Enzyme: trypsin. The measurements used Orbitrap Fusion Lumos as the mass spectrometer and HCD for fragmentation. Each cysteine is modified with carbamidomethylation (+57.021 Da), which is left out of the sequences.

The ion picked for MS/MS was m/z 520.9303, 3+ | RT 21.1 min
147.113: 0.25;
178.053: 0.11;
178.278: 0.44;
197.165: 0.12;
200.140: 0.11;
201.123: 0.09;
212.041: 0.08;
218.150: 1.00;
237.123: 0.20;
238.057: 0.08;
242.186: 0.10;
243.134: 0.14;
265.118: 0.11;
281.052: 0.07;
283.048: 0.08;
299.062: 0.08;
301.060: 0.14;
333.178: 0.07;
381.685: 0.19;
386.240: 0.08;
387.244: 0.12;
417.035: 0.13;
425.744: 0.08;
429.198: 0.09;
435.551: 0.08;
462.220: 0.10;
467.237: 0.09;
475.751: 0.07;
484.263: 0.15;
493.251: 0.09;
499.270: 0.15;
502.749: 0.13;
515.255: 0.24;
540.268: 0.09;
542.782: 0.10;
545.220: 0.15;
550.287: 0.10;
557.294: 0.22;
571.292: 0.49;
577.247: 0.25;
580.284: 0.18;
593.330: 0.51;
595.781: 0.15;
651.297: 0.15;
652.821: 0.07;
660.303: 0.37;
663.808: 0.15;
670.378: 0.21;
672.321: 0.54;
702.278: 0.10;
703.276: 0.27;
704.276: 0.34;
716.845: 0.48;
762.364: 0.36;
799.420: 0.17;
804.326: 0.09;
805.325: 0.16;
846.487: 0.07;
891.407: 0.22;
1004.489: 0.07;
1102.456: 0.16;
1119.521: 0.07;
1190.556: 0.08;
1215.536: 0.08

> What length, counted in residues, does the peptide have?
Its length is 14 residues.

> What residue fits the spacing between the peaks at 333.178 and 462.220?
The observed gap, 129.042, agrees with the residue mass of glutamate (E), 129.043.

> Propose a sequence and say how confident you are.
KLEADLEGKDEDAK (99%)

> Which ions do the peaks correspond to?
y1 147.113, y2 218.150, y3 333.178, y4 462.220, y5 577.247, y7 762.364, y7^2 381.685, y8 891.407, y9 1004.489, y9^2 502.749, y10 1119.521, y11 1190.556, y11^2 595.781, y12^2 660.303, y13^2 716.845, b2 242.186, b5 557.294, b6 670.378, b7 799.420, b10^2 550.287, b12^2 672.321, y2-H2O 200.140, y2-NH3 201.123, y12-H2O^2 651.297, b5-NH3 540.268, b9-NH3^2 484.263, b12-NH3^2 663.808, p-NH3^3 515.255, internal LE 243.134, internal LEAD 429.198

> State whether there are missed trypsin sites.
2 (after K1 and K9).

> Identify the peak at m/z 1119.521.
The signal at m/z 1119.521 corresponds to y10, namely the last 10 residues (DLEGKDEDAK), charge 1+.

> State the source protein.
Centrosomal protein of 162 kDa (CEP162, Q5TB80, Homo sapiens), residues 971 to 984.

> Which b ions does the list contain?
b2, b5, b6, b7, b10 and b12.